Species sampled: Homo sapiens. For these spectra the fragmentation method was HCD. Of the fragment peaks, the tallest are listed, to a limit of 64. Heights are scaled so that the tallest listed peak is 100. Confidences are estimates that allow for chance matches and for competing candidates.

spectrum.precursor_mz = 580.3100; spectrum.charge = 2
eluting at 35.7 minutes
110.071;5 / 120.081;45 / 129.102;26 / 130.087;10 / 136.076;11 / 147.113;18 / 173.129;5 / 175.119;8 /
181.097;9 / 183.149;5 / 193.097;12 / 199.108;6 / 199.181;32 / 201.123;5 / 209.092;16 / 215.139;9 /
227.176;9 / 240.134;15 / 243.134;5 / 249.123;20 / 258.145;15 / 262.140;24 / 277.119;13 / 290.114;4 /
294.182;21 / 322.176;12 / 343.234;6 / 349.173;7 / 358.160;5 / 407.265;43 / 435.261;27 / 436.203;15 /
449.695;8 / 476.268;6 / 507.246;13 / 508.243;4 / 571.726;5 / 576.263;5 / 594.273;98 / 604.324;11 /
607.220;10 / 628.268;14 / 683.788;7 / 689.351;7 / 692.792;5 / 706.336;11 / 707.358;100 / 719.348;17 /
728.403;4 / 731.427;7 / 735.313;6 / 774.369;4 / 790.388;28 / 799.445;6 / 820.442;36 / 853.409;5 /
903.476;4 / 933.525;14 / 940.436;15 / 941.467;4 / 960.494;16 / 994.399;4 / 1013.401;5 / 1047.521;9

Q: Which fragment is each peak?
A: y1 +K = 147.11 | y2 +D = 262.14 | y3 +S = 349.17 | y4 +S = 436.20 | y5 +A = 507.25 | y6 +S = 594.27 | y7 +I = 707.36 | y8 +I = 820.44 | y9 +I = 933.53 | y1-H2O = 129.10 | y1-NH3 = 130.09 | y6-H2O = 576.26 | y7-H2O = 689.35 | b2-H2O = 209.09 | b3-H2O = 322.18 | b4-H2O = 435.26 | a2 = 199.11 | int IS-CO = 173.13 | int II-CO = 199.18 | int IS = 201.12 | int II = 227.18

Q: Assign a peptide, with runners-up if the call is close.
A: EPIIISASSDK, 0.90